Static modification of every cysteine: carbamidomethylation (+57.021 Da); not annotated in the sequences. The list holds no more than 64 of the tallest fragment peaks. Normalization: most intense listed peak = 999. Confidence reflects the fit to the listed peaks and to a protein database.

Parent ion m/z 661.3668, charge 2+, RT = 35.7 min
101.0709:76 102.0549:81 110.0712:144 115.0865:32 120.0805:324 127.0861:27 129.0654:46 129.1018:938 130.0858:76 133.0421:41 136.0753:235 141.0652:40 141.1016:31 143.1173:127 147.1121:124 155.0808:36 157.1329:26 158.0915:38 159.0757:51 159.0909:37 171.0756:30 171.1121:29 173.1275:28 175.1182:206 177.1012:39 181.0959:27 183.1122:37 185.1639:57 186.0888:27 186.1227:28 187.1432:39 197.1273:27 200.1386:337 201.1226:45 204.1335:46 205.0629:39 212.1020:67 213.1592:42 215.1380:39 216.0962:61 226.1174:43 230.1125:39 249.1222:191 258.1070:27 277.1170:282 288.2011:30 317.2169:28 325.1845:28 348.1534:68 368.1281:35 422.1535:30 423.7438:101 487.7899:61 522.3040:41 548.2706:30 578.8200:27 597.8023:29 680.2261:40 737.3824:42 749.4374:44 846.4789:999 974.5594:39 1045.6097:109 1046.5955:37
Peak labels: 102.0549 E immonium; 120.0805 F immonium; 136.0753 Y immonium; 158.0915 y1-NH3; 175.1182 y1; 200.1386 internal AK; 212.1020 internal PN; 249.1222 a2; 277.1170 b2; 288.2011 y2; 325.1845 internal PNI; 348.1534 b3; 423.7438 y7++; 487.7899 y8++; 522.3040 y4; 578.8200 y10-H2O++; 846.4789 y7; 1045.6097 y9
Hits:
* FEAKPNIAYLR | 99%
Modified residues: none
Chemical formula: C62H96N16O16
Calculated mass: 1320.7190 Da
Precursor error: +0.0 ppm
Bond coverage: 6 of 10
Source protein: Casein kinase I (PTTT1_LOCUS18465, A0A8J9X3Z2)
Location: 227-237
Protein's organism: Phaeodactylum tricornutum
Order not fixed by the main ion series: F1-E2, P5-I7, A8-Y9

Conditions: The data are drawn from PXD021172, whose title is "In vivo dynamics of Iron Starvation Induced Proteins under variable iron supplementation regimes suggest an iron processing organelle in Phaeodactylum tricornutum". The origin of the sample is Phaeodactylum tricornutum. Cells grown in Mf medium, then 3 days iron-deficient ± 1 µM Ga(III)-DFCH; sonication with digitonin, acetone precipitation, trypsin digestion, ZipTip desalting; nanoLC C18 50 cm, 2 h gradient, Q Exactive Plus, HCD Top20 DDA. Digestion was done with trypsin. The peptides were measured on Q Exactive Plus.